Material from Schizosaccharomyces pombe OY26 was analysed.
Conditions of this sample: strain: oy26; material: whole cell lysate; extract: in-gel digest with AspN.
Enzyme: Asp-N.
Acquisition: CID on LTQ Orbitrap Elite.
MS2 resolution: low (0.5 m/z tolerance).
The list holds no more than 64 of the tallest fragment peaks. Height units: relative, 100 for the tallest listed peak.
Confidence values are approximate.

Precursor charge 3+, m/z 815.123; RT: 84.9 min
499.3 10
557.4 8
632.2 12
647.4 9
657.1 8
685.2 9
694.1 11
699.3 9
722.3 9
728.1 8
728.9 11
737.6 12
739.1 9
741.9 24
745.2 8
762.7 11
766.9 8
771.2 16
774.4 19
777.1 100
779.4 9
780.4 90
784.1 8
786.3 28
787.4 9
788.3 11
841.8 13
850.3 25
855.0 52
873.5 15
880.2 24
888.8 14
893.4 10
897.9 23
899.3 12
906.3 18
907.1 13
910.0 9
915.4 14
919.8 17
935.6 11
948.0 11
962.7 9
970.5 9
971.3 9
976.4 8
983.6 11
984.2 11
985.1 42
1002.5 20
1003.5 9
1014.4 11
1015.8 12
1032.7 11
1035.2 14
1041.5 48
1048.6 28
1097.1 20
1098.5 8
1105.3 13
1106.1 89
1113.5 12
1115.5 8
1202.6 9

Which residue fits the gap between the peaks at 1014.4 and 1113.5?
The spacing of 99.1 matches valine (V), whose residue mass is 99.1.

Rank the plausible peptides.
DGSGSVQRKVVQSLEKIGVLEKS
Estimated confidence: 0.99

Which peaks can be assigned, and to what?
557.4 → b11++ or y5-H2O+
632.2 → y6+
745.2 → y7+
777.1 → y22+++ or b15-H2O++
780.4 → b22+++
873.5 → y8+
915.4 → b9+
976.4 → b19-NH3++
1002.5 → y9+
1003.5 → y9+ M+1
1014.4 → b10+
1041.5 → b20++
1113.5 → b11+
1115.5 → y10+
1202.6 → y11+

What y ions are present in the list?
y6, y7, y8, y9, y10 and y11.